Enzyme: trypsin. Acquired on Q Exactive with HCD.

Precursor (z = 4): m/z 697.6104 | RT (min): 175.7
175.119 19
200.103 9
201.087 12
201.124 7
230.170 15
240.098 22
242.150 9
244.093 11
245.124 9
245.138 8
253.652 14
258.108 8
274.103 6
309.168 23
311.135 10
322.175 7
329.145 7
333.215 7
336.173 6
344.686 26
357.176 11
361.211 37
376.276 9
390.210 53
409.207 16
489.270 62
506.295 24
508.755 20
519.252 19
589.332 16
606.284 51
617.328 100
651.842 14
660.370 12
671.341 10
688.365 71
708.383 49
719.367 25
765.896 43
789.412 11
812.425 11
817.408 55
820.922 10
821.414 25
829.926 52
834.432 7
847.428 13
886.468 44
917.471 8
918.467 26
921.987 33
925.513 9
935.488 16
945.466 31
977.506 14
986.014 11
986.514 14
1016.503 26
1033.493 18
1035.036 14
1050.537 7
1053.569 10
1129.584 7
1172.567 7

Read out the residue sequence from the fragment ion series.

Precursor m/z 697.6104 at 4+ works out to 2786.412 Da neutral mass.

The y ions, taken from the C-terminus, build up from water plus a proton (19.018):
y1 175.119: +156.101 = R
y ion 390.210: +215.091 = a mass that would fit N + T, or Q + S
y ion 519.252: +129.042 = E
y ion 606.284: +87.032 = S
y ion 719.367: +113.083 = L/I
y ion 847.428: +128.061 = Q
y ion 918.467: +71.039 = A
y ion 1033.493: +115.026 = D
MH+ exceeds the last y ion by 1753.93, corresponding to a gap that this step does not resolve

b series from the N-terminal end, starting value H+ (1.007):
b1 361.211: +360.204 = M with the terminal +229.16
b2 489.270: +128.059 = Q
b3 617.328: +128.058 = Q
b4 688.365: +71.037 = A
b5 817.408: +129.043 = E
b6 945.466: +128.058 = Q
b7 1016.503: +71.037 = A
b8 1129.584: +113.081 = L/I

Between the cleavages of b 1129.584 and y 1033.493, by the precursor mass: 625.35 = a gap that this step does not resolve

These steps get as far as (tmt)-MQQAEQAL<625.35>DAQLSE<215.091>R, leaving the gaps open. L is written for L/I.

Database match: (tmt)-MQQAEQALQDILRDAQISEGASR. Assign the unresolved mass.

625.35: QDILR, 625.355 by calculation
215.091: GAS, 215.091 by calculation
The peptide's calculated mass is 2786.418 Da.

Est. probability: 99%
Explained peaks:
mz,ion
175.119,y1
390.210,y4
519.252,y5
606.284,y6
719.367,y7
847.428,y8
918.467,y9
1033.493,y10
651.842,y12++
708.383,y13++
765.896,y14++
829.926,y15++
886.468,y16++
921.987,y17++
986.014,y18++
1050.537,y19++
361.211,b1
489.270,b2
617.328,b3
688.365,b4
817.408,b5
945.466,b6
1016.503,b7
1129.584,b8
935.488,b14++
1035.036,b16++
245.124,y2-NH3
1172.567,y11-NH3
820.922,y15-H2O++
821.414,y15-NH3++
977.506,y18-NH3++
671.341,b4-NH3
333.215,a1
589.332,a3
660.370,a4
789.412,a5
917.471,a6
200.103,internal QA
201.087,internal AE
201.124,internal IS
240.098,internal EQ-H2O
242.150,internal LQ
244.093,internal QD
258.108,internal EQ
274.103,internal SEG
311.135,internal QAE-H2O
329.145,internal QAE
357.176,internal LQD
230.170,tag ion
986.514,y18++ M+1